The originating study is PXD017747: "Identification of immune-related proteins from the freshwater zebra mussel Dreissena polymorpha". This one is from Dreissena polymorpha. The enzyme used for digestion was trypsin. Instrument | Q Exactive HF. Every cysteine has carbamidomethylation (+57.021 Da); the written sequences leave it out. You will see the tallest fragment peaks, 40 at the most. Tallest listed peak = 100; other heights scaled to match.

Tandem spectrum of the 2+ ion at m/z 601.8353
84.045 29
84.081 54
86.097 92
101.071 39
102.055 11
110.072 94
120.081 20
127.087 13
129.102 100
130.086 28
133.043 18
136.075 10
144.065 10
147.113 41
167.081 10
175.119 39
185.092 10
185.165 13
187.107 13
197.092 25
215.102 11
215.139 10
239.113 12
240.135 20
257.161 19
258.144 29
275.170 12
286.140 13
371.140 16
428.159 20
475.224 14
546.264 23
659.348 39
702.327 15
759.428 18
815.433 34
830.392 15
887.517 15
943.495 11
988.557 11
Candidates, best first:
1) (+42.01)-TATKEELLQK [firm]
PTMs: acetylation on the N-terminus
Molecular formula: C52H91N13O19
Precursor mass error: +0.5 ppm
Matched intensity: 56%
Bonds covered: 7 of 9
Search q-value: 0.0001
Taxon: Dreissena polymorpha
Precursor neutral mass: 1201.656 Da
Identified fragments:
129.102  y1-18
86.097  L/I immonium
84.081  K-17 immonium
147.113  y1
101.071  Q immonium
258.144  y2-17
84.045  E-18 immonium
130.086  y1-17
197.092  b2-18
257.161  y2-18
759.428  y6
702.327  b6
887.517  y7
187.107  a2
275.170  y2
215.102  b2
102.055  E immonium
988.557  y8
144.065  b1
Probably mixed in: EMQGVLAEGNR (2+, m/z 602.29): y1 175.119, y4 475.224, y5 546.264, y6 659.348, y8 815.433, y9 943.495